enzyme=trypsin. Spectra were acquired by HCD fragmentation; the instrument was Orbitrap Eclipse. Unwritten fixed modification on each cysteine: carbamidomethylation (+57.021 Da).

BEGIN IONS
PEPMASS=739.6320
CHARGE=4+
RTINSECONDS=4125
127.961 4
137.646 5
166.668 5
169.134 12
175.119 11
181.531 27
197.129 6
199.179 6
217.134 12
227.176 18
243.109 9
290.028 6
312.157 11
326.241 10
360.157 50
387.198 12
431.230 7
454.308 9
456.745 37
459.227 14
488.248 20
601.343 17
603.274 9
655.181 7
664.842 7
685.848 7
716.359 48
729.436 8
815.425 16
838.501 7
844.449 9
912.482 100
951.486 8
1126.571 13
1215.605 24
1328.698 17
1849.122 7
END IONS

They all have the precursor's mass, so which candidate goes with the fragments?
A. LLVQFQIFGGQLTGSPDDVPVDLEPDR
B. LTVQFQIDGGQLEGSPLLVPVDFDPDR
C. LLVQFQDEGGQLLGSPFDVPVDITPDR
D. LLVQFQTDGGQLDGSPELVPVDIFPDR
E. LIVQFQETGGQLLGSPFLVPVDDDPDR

LLVQFQDEGGQLLGSPFDVPVDITPDR, labeled C.

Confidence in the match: almost certain
Labelled peaks: 169.134 = int VP-CO, 175.119 = y1, 197.129 = int VP, 199.179 = a2, 227.176 = b2, 243.109 = int GGQ, 312.157 = int DVP, 326.241 = b3, 360.157 = int PFD, 387.198 = y3, 454.308 = b4, 456.745 = y8++, 459.227 = int PFDV, 488.248 = y4, 685.848 = y12++, 716.359 = y6, 729.436 = b6, 815.425 = y7, 844.449 = b7, 912.482 = y8, 1126.571 = y10, 1215.605 = b11, 1328.698 = b12